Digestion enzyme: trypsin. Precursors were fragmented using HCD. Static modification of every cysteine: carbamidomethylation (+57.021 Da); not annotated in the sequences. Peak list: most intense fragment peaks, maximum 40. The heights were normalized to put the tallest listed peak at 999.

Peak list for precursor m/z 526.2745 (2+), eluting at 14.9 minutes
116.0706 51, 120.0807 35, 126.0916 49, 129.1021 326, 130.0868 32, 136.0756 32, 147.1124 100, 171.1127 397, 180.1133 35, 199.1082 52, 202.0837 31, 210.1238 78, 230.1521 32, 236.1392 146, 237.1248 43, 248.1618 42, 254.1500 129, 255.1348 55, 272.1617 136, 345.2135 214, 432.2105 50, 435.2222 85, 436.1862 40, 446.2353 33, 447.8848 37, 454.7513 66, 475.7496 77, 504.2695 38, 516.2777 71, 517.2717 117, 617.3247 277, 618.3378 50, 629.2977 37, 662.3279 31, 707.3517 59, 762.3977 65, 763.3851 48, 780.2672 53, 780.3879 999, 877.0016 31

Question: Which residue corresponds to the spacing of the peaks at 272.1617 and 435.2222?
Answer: A residue mass of 163.0633, that of tyrosine (Y), matches the observed gap of 163.0605.

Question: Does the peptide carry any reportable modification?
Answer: Yes. Reportable: acetylation on the N-terminus.

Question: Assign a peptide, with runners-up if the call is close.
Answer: [+42.0106]-TKYTGNPTK
How sure: near certain

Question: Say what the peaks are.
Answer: 116.0706 -> a1 | 129.1021 -> y1-18 | 130.0868 -> y1-17 | 136.0756 -> Y immonium | 147.1124 -> y1 | 171.1127 -> int. PT-28 | 199.1082 -> int. PT | 230.1521 -> y2-18 | 248.1618 -> y2 | 254.1500 -> b2-18 | 255.1348 -> b2-17 | 272.1617 -> b2 | 345.2135 -> y3 | 435.2222 -> b3 | 436.1862 -> int. YTGN | 446.2353 -> y8-17^2 | 454.7513 -> y8^2 | 516.2777 -> y5 | 517.2717 -> prec-18^2 | 617.3247 -> y6 | 780.3879 -> y7

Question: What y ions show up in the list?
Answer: y1, y2, y3, y5, y6, y7 and y8.

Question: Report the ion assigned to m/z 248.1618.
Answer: The ion at m/z 248.1618 is y2, corresponding to the last 2 residues (TK), charge 1+.